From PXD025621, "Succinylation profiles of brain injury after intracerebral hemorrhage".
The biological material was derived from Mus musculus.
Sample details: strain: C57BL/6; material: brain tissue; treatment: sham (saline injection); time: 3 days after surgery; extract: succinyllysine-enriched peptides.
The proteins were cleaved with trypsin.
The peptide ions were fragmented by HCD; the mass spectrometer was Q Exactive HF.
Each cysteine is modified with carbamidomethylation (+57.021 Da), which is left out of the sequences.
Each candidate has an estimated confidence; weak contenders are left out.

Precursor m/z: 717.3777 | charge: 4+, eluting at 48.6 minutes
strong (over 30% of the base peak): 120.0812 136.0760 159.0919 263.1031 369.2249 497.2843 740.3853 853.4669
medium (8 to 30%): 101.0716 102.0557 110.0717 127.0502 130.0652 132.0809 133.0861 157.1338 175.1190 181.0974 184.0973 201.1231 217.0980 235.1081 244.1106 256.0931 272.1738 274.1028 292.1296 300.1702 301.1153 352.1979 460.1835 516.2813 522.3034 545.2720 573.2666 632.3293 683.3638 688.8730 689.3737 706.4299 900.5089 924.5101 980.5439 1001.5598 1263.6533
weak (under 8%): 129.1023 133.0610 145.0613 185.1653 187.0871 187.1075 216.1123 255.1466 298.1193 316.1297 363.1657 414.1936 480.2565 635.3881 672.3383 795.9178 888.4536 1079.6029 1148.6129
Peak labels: 175.1190 -> y1 +R | 272.1738 -> y2 +P | 369.2249 -> y3 +P | 497.2843 -> y4 +Q | 683.3638 -> y5 +W | 740.3853 -> y6 +G | 853.4669 -> y7 +L | 924.5101 -> y8 +A | 145.0613 -> b2 +GS | 274.1028 -> b3 +E | 460.1835 -> b4 +W | 573.2666 -> b5 +L | 672.3383 -> b6 +V | 255.1466 -> y2-NH3 | 352.1979 -> y3-NH3 | 480.2565 -> y4-NH3 | 127.0502 -> b2-H2O | 256.0931 -> b3-H2O | 545.2720 -> a5 | 187.1075 -> int(VS) | 216.1123 -> int(GW-CO) | 244.1106 -> int(GW) | 292.1296 -> int(YQ) | 298.1193 -> int(EW-H2O) | 300.1702 -> int(WL) | 316.1297 -> int(EW) | 363.1657 -> int(YQA) | 101.0716 -> Q immonium | 102.0557 -> E immonium | 110.0717 -> H immonium | 136.0760 -> Y immonium | 159.0919 -> W immonium
Candidate: GSEWLVSTSK[Succinyl]HLLLYQALGWQPPR
Chance of being right: 0.99
Formula: C133H200N34O37
Precursor error: +0.1 ppm
Share of listed intensity explained: 65%
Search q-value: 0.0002